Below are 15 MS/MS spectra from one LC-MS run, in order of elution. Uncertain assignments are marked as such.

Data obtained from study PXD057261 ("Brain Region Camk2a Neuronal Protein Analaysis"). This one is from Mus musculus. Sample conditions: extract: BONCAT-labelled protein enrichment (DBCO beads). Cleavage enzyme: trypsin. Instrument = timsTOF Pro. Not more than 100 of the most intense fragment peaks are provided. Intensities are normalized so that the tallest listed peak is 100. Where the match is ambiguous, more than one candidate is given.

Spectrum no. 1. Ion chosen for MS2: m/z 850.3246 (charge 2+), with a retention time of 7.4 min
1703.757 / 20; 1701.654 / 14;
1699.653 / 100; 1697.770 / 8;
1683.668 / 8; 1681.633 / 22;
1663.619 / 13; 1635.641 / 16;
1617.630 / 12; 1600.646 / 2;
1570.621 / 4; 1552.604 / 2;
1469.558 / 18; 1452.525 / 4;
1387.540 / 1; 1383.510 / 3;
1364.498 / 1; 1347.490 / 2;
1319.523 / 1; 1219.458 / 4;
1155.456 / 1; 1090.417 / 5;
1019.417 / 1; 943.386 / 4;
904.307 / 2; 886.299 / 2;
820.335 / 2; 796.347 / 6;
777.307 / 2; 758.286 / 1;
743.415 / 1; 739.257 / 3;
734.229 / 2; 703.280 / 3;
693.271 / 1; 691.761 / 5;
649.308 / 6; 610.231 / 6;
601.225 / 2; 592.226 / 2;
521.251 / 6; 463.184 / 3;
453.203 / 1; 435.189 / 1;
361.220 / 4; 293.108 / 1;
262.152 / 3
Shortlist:
1. ETSYEMM(+31.99)M(+15.99)QC(+57.02)VSR | low
2. ETSYEM(+31.99)MM(+15.99)QC(+57.02)VSR | low
Fragment annotation, assuming the first: 262.152 [y2 +SR], 361.220 [y3 +V], 521.251 [y4 +C(+57.02)], 649.308 [y5 +Q], 796.347 [y6 +M(+15.99)], 1090.417 [y8 +MM(+31.99)], 1219.458 [y9 +E], 691.761 [y10++ +Y], 1469.558 [y11 +S], 1570.621 [y12 +T], 610.231 [b5], 904.307 [b7 +MM(+31.99)], 1155.456 [y9-CH4SO], 601.225 [y9-H2O++], 1364.498 [y10-H2O], 1452.525 [y11-NH3], 1552.604 [y12-H2O], 463.184 [b4-H2O], 592.226 [b5-H2O], 886.299 [b7-H2O], 1699.653 [p]

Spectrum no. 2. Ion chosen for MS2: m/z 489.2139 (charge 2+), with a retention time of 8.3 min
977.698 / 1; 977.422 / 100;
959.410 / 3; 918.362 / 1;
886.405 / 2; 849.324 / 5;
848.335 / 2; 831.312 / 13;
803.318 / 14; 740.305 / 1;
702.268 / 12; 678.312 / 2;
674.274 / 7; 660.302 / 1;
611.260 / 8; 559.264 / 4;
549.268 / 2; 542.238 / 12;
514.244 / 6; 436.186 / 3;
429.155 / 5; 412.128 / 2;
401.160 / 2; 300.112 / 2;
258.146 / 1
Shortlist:
1. C(+39.99)RELC(+57.02)EK | medium
Fragment annotation: 436.186 [y3 +C(+57.02)EK], 549.268 [y4 +L], 678.312 [y5 +E], 300.112 [b2 +C(+39.99)R], 429.155 [b3 +E], 542.238 [b4 +L], 702.268 [b5 +C(+57.02)], 831.312 [b6 +E], 258.146 [y2-H2O], 660.302 [y5-H2O], 412.128 [b3-NH3], 401.160 [a3], 514.244 [a4], 674.274 [a5], 803.318 [a6], 977.422 [p], 559.264 [RELC(+57.02) internal]

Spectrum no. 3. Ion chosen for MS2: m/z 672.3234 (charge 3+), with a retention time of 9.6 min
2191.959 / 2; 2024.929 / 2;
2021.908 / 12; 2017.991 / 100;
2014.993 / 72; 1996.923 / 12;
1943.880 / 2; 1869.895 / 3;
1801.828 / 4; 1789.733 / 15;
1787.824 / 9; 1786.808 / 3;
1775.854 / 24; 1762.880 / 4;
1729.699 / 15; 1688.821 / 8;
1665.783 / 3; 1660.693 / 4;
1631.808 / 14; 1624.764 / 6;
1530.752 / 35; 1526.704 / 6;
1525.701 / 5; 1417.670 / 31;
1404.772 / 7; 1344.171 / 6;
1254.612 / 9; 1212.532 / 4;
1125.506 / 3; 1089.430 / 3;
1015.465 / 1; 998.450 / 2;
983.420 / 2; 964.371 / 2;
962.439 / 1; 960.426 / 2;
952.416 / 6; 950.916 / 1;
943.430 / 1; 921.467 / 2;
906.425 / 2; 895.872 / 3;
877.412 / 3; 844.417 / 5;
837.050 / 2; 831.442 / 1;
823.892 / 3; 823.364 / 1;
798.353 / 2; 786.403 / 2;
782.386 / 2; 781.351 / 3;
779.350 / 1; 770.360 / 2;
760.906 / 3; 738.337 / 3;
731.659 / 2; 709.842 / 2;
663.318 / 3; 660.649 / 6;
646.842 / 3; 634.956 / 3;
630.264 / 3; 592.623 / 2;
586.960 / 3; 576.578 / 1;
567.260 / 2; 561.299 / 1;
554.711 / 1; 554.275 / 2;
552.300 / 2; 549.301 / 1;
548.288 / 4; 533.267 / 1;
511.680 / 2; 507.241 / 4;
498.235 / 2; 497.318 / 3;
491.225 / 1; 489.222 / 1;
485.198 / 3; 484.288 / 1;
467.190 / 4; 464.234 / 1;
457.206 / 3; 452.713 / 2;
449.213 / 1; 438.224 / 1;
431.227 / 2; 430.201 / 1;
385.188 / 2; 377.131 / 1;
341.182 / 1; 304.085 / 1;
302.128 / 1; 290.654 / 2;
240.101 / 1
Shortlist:
1. (-18.01)-EQSGTIYLQHADEEREK | low
Fragment annotation: 561.299 [y4], 507.241 [y8++], 1254.612 [y10 +LQ], 1417.670 [y11 +Y], 1530.752 [y12 +I], 1631.808 [y13 +T], 1688.821 [y14 +G], 1775.854 [y15 +S], 592.623 [y15+++], 240.101 [b2 +(-18.01)-EQ], 485.198 [b5 +SGT], 663.318 [b12++], 498.235 [y8-H2O++], 467.190 [b5-H2O], 457.206 [a5]

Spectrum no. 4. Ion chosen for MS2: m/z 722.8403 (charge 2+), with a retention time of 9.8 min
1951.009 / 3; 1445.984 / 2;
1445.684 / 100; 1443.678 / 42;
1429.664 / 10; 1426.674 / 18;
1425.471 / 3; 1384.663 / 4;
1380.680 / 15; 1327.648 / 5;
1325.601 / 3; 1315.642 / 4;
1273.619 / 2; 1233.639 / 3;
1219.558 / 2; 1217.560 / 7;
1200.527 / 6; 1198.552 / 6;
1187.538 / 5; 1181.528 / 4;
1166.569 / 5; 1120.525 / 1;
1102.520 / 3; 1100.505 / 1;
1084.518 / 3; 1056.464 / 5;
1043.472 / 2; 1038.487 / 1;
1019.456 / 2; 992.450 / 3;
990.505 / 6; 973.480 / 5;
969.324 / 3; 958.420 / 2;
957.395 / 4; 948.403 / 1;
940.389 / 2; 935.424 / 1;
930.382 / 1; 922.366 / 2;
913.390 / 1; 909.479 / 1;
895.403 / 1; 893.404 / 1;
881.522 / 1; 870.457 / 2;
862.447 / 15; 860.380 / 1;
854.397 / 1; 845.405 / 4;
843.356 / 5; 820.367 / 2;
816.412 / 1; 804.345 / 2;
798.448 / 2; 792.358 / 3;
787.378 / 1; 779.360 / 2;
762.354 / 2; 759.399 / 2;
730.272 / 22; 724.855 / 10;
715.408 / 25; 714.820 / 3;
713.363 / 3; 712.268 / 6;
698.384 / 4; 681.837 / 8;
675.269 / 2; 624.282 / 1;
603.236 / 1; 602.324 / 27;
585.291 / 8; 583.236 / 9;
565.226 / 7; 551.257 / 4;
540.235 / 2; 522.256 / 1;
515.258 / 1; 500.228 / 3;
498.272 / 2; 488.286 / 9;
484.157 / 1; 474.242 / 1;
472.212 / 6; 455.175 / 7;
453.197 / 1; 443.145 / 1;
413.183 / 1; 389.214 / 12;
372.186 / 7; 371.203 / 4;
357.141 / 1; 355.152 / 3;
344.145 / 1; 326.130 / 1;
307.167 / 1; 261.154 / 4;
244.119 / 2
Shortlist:
1. EVDE(-18.01)QM(+15.99)LNVQNK | low
2. EVD(-18.01)EQM(+15.99)LNVQNK | very low
Fragment annotation, assuming the first: 261.154 [y2 +NK], 389.214 [y3 +Q], 488.286 [y4 +V], 602.324 [y5 +N], 715.408 [y6 +L], 862.447 [y7 +M(+15.99)], 990.505 [y8 +Q], 1315.642 [y11 +VDE(-18.01)], 344.145 [b3 +EVD], 455.175 [b4 +E(-18.01)], 583.236 [b5 +Q], 730.272 [b6 +M(+15.99)], 843.356 [b7 +L], 957.395 [b8 +N], 1056.464 [b9 +V], 371.203 [y3-H2O], 372.186 [y3-NH3], 585.291 [y5-NH3], 698.384 [y6-NH3], 798.448 [y7-CH4SO], 973.480 [y8-NH3], 1084.518 [y9-NH3], 1198.552 [y10-H2O], 326.130 [b3-H2O], 565.226 [b5-H2O], 712.268 [b6-H2O], 779.360 [b7-CH4SO], 893.404 [b8-CH4SO], 1120.525 [b10-CH4SO]

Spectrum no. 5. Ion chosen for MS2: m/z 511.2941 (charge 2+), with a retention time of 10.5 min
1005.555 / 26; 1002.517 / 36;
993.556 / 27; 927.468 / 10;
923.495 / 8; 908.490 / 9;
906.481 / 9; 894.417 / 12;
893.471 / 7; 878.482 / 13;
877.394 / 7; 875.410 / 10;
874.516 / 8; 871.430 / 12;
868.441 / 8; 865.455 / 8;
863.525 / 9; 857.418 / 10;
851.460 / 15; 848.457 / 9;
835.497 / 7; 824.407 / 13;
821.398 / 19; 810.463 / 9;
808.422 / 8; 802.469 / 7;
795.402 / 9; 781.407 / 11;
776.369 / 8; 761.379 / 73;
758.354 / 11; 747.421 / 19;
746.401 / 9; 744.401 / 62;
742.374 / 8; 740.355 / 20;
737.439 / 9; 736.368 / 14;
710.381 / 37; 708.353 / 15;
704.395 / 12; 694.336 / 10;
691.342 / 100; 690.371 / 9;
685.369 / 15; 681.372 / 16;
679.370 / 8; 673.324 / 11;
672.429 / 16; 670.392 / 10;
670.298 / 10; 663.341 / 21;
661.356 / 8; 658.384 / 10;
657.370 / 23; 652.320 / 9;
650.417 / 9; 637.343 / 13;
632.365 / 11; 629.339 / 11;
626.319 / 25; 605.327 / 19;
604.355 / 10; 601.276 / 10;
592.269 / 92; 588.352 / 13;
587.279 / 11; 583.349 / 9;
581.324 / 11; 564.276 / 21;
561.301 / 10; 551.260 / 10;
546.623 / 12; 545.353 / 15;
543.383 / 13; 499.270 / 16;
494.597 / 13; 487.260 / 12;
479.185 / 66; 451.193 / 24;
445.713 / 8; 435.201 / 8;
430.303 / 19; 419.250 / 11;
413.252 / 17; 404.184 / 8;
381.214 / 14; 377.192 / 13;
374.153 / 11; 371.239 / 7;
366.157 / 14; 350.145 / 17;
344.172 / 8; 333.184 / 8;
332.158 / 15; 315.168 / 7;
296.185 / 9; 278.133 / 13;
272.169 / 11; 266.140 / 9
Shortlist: not identified

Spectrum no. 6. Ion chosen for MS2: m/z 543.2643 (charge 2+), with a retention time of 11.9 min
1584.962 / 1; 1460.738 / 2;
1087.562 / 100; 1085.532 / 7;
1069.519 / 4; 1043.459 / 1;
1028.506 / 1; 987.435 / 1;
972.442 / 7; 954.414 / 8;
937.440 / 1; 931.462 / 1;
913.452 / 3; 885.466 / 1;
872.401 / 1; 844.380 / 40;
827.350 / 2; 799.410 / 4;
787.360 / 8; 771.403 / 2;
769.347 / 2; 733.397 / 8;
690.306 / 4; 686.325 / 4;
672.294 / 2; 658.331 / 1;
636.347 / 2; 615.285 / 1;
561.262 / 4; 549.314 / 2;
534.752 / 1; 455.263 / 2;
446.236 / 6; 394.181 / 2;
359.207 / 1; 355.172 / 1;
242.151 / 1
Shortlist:
1. IQGPEDSPSR | high
Theoretical neutral mass: 1084.5149 Da
Specificity: one end was not made by the enzyme
Fragment annotation: 359.207 [y3 +PSR], 446.236 [y4 +S], 561.262 [y5 +D], 690.306 [y6 +E], 787.360 [y7 +P], 394.181 [y7++], 844.380 [y8 +G], 972.442 [y9 +Q], 242.151 [b2 +IQ], 672.294 [y6-H2O], 769.347 [y7-H2O], 827.350 [y8-NH3], 534.752 [p-NH3++]

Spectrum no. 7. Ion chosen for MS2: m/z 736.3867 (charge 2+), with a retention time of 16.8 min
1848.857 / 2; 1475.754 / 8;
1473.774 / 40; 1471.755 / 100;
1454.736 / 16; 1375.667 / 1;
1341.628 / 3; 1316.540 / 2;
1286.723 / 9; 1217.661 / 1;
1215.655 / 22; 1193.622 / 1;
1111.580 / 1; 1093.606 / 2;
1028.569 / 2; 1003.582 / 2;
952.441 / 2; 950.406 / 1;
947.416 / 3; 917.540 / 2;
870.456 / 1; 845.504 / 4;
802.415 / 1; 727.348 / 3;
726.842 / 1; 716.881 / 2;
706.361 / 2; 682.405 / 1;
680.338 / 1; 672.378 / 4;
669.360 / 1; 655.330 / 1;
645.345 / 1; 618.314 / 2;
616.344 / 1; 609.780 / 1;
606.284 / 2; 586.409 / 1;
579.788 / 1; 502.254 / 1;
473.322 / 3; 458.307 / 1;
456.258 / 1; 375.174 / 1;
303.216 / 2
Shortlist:
1. ANAPDSAC(+57.02)VIGLRK | medium
Fragment annotation: 303.216 [y2 +RK], 473.322 [y4 +GL], 586.409 [y5 +I], 845.504 [y7 +C(+57.02)V], 1003.582 [y9 +SA], 1215.655 [y11 +PD]

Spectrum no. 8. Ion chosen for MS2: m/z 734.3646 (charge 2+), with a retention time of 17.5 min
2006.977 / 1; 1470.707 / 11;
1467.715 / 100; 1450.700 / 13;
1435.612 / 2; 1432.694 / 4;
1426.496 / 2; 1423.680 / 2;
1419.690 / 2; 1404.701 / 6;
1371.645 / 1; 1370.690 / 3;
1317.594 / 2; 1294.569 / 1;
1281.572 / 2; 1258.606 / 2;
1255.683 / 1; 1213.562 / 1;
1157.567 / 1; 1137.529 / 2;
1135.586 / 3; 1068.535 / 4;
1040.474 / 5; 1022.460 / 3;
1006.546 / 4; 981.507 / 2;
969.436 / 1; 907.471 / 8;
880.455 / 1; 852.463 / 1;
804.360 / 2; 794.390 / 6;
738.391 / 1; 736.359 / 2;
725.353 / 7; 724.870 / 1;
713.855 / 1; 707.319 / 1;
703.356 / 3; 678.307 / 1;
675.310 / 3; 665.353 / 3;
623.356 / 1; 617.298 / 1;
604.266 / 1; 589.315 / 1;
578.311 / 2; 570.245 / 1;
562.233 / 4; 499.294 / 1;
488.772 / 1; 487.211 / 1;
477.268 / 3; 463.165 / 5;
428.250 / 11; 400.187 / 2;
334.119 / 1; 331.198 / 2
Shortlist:
1. PGSGTSTFSFAPPSK | fairly high
Theoretical neutral mass: 1466.7042 Da
Specificity: one end was not made by the enzyme
Fragment annotation: 331.198 [y3 +PSK], 428.250 [y4 +P], 499.294 [y5 +A], 880.455 [y8 +FSF], 981.507 [y9 +T], 1068.535 [y10 +S], 400.187 [b5], 487.211 [b6 +S], 969.436 [b10], 1040.474 [b11 +A], 1137.529 [b12 +P], 570.245 [b7-H2O], 804.360 [b9-H2O], 1022.460 [b11-H2O], 725.353 [p-H2O++], 1467.715 [p]

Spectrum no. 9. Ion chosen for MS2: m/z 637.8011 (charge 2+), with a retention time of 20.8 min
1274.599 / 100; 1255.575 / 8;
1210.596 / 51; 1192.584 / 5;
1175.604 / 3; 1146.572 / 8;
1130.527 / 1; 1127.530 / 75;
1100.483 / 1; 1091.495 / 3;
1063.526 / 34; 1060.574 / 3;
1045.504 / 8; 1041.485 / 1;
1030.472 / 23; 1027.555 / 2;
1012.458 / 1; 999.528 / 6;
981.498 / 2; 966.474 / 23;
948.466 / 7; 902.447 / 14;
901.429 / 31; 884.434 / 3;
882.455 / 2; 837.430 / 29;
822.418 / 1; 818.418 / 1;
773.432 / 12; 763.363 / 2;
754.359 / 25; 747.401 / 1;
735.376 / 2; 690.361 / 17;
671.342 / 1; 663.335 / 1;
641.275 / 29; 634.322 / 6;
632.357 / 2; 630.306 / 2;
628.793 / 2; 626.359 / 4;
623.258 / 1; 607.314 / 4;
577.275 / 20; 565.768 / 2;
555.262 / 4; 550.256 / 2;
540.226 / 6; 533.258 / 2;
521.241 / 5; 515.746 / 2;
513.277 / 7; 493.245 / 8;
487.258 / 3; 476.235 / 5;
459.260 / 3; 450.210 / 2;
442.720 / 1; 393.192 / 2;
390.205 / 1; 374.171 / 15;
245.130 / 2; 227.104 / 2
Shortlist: no reliable match

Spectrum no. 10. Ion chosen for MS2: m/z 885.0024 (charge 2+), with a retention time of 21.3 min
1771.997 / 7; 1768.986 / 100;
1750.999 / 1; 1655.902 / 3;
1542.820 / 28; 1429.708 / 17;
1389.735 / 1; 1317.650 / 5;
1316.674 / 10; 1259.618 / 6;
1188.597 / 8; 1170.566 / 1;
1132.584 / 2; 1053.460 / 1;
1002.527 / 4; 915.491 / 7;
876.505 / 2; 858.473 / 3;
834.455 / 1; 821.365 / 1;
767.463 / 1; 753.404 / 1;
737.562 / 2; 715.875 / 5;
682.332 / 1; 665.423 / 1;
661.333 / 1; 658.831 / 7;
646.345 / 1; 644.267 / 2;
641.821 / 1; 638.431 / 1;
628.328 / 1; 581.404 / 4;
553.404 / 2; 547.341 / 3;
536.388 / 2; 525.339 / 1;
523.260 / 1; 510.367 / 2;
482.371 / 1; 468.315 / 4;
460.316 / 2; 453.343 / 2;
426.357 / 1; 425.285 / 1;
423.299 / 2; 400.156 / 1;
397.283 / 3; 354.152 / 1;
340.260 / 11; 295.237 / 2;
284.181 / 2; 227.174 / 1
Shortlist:
1. LLAVQELLDKEALE(+57.02)K | very low
2. LLAVQELLDKE(+57.02)ALEK | very low
Fragment annotation, assuming the first: 646.345 [y5], 1002.527 [y8 +LDK], 1542.820 [y13], 1655.902 [y14 +L], 227.174 [b2 +LL], 397.283 [b4 +AV], 525.339 [b5 +Q], 767.463 [b7 +EL], 628.328 [y5-H2O], 876.505 [p-NH3++], 1768.986 [p]

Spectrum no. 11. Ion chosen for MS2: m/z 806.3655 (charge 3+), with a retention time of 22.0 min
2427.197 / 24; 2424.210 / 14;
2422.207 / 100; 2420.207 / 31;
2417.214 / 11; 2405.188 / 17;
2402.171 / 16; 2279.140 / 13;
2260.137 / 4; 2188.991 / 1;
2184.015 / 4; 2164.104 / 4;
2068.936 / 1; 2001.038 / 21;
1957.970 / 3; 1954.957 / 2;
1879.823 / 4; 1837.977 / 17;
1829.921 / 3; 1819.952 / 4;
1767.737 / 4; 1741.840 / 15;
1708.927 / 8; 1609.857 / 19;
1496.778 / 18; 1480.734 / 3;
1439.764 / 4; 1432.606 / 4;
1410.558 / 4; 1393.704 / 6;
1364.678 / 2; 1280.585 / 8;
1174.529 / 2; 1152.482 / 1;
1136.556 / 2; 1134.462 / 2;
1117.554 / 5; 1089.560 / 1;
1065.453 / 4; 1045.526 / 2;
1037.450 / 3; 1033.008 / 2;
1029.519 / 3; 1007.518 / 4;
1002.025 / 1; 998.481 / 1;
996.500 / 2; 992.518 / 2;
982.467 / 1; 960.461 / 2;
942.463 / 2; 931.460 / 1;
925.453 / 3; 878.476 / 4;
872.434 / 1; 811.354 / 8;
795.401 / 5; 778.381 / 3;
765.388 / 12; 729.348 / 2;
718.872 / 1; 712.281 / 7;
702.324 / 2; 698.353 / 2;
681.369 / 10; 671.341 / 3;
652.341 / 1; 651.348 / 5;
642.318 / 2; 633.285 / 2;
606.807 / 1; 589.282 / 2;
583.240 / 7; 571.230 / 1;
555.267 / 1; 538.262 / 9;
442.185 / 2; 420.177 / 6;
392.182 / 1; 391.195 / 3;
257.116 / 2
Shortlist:
1. TVM(+15.99)AH(+15.99)GC(+57.02)YLSEEELNIFSER | very low
Fragment annotation: 391.195 [y3 +SER], 538.262 [y4 +F], 651.348 [y5 +I], 765.388 [y6 +N], 878.476 [y7 +L], 1007.518 [y8 +E], 1136.556 [y9 +E], 1065.453 [b9], 1152.482 [b10 +S], 1410.558 [b12 +EE], 1879.823 [b16], 1134.462 [b10-H2O], 1037.450 [a9]

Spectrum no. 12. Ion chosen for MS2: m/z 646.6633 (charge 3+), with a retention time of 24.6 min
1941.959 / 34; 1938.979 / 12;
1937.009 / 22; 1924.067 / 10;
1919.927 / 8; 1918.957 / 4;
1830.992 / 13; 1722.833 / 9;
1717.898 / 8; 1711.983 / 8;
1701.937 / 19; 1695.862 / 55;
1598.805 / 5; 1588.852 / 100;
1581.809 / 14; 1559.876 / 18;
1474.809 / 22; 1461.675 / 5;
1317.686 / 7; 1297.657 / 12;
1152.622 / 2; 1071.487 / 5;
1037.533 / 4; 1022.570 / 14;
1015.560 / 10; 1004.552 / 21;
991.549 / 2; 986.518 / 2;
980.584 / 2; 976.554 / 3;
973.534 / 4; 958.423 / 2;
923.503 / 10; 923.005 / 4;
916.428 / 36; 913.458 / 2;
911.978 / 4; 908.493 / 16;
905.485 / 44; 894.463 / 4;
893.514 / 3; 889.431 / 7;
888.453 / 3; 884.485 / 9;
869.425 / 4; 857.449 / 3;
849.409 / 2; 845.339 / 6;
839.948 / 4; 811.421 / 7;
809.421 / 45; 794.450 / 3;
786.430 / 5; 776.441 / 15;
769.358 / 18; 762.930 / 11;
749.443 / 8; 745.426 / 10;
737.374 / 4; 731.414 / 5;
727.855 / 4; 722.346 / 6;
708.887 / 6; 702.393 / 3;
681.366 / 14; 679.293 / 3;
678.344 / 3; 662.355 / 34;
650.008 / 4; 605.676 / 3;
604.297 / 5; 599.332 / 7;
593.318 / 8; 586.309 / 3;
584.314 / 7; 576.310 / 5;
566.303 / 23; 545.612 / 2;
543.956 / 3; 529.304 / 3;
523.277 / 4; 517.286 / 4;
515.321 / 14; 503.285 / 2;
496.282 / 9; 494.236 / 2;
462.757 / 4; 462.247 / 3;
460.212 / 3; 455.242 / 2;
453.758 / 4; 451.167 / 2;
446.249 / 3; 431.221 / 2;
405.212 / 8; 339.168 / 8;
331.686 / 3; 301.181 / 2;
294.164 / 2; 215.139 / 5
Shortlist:
1. ELNARPLEVFM(+31.99)C(+57.02)SVLK | low
Fragment annotation: 769.358 [y6], 916.428 [y7 +F], 1581.809 [y13], 1695.862 [y14 +N], 584.314 [b5], 681.366 [b6 +P], 794.450 [b7 +L], 923.503 [b8 +E], 462.247 [b8++], 1022.570 [b9 +V], 339.168 [b3-H2O], 566.303 [b5-H2O], 776.441 [b7-H2O], 905.485 [b8-H2O], 1004.552 [b9-H2O], 576.310 [b10-H2O++], 215.139 [a2]

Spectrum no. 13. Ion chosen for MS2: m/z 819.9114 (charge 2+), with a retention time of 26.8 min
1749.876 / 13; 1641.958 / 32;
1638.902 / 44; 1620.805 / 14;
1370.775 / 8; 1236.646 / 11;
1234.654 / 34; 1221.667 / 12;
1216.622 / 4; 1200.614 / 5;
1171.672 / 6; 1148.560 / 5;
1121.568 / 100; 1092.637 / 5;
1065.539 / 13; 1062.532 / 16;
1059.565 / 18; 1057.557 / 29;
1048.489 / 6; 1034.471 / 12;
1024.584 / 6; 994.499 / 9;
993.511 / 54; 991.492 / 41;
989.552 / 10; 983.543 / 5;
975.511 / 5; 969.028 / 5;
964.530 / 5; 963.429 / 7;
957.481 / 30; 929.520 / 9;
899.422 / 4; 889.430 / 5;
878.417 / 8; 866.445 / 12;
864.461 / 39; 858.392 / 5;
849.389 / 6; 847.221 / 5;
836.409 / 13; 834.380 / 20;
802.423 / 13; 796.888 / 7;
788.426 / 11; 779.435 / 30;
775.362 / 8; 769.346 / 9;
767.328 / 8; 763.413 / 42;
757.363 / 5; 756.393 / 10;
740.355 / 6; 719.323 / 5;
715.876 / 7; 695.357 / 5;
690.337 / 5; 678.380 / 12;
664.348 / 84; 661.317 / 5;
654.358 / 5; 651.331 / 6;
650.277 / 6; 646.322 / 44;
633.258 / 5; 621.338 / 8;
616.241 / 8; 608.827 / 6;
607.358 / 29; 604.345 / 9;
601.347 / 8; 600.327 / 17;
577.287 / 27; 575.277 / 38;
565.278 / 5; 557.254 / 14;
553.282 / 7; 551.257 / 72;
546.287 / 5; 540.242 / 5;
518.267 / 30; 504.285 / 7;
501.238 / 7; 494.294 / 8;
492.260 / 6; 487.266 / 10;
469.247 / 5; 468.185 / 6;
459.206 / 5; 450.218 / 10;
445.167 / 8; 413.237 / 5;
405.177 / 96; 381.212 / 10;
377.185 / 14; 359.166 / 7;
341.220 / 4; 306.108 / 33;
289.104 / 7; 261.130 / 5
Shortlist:
1. (+27.99)-YNVLGAETVLTQM(+15.99)R | fairly high
Theoretical neutral mass: 1637.8083 Da
Fragment annotation: 450.218 [y3 +QM(+15.99)R], 551.257 [y4 +T], 664.348 [y5 +L], 763.413 [y6 +V], 864.461 [y7 +T], 993.511 [y8 +E], 1121.568 [y10 +GA], 1234.654 [y11 +L], 306.108 [b2 +(+27.99)-YN], 405.177 [b3 +V], 518.267 [b4 +L], 575.277 [b5 +G], 646.322 [b6 +A], 775.362 [b7 +E], 487.266 [y4-CH4SO], 975.511 [y8-H2O], 1216.622 [y11-H2O], 608.827 [y11-H2O++], 715.876 [y13-NH3++], 501.238 [b4-NH3], 757.363 [b7-H2O], 858.392 [b8-H2O], 957.481 [b9-H2O], 377.185 [a3], 341.220 [VLGA internal]

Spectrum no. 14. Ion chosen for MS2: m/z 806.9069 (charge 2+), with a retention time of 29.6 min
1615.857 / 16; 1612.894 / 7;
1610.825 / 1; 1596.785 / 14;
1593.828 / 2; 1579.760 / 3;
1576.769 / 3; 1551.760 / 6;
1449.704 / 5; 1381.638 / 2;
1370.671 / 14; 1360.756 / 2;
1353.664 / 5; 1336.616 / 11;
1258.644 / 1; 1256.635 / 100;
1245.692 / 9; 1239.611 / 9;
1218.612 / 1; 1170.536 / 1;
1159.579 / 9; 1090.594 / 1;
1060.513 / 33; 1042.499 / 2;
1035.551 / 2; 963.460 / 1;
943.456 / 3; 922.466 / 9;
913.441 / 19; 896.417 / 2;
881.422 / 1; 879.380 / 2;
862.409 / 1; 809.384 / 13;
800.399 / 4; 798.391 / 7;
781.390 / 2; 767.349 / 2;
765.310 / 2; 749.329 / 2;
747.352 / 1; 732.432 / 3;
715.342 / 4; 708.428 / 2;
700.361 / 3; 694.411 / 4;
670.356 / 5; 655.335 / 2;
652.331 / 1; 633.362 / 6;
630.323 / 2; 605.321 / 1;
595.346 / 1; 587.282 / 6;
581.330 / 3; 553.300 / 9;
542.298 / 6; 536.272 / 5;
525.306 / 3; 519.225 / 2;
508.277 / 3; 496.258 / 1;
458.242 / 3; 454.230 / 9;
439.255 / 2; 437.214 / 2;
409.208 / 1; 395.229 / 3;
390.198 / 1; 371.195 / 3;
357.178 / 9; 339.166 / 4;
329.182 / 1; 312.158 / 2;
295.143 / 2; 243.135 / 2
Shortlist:
1. (+27.99)-TLNPVFNEQFTFK | medium
2. T(+27.99)LNPVFNEQFTFK | very low
Fragment annotation, assuming the first: 395.229 [y3 +TFK], 542.298 [y4 +F], 670.356 [y5 +Q], 913.441 [y7 +NE], 1060.513 [y8 +F], 1159.579 [y9 +V], 1256.635 [y10 +P], 1370.671 [y11 +N], 243.135 [b2 +(+27.99)-TL], 357.178 [b3 +N], 454.230 [b4 +P], 553.300 [b5 +V], 700.361 [b6 +F], 943.456 [b8 +NE], 781.390 [y6-H2O], 896.417 [y7-NH3], 1042.499 [y8-H2O], 1239.611 [y10-NH3], 1353.664 [y11-NH3], 339.166 [b3-H2O], 536.272 [b5-NH3], 329.182 [a3], 525.306 [a5], 798.391 [p-NH3++], 458.242 [NPVF internal], 587.282 [PVFNE internal], 715.342 [PVFNEQ internal]

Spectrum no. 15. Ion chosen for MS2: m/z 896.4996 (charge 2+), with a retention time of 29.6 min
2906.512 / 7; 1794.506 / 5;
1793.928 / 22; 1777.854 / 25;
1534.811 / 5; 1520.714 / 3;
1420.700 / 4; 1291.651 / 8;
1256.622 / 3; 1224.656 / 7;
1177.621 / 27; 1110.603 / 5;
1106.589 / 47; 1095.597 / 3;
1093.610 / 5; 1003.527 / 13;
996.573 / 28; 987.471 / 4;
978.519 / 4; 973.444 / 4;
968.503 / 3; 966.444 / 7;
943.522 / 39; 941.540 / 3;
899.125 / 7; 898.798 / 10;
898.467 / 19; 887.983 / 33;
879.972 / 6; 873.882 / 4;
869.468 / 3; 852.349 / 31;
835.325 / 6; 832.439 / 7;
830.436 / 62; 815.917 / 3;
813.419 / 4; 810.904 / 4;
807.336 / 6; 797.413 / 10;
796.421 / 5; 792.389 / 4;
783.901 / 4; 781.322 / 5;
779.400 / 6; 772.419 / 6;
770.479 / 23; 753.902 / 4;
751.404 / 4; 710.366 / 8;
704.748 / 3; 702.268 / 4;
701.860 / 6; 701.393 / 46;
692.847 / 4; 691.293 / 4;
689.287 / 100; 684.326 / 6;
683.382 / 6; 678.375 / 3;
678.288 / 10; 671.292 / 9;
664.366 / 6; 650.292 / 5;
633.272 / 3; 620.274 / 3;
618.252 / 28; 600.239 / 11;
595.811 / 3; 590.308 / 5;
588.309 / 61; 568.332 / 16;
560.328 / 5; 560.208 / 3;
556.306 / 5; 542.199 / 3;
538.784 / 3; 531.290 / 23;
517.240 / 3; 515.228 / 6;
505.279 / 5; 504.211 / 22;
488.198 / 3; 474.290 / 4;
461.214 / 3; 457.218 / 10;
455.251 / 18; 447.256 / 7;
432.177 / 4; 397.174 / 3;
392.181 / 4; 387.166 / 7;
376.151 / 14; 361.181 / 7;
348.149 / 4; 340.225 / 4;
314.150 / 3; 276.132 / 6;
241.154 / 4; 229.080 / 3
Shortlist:
1. (+27.99)-VLVDINNPEPLIQTAK | fairly high
Theoretical neutral mass: 1790.9778 Da
Fragment annotation: 447.256 [y4], 770.479 [y7 +PLI], 996.573 [y9 +PE], 1110.603 [y10 +N], 1224.656 [y11 +N], 241.154 [b2 +(+27.99)-VL], 340.225 [b3 +V], 455.251 [b4 +D], 568.332 [b5 +I], 796.421 [b7 +NN], 1534.811 [y14-NH3], 664.366 [b6-H2O], 779.400 [b7-NH3], 887.983 [p-NH3++]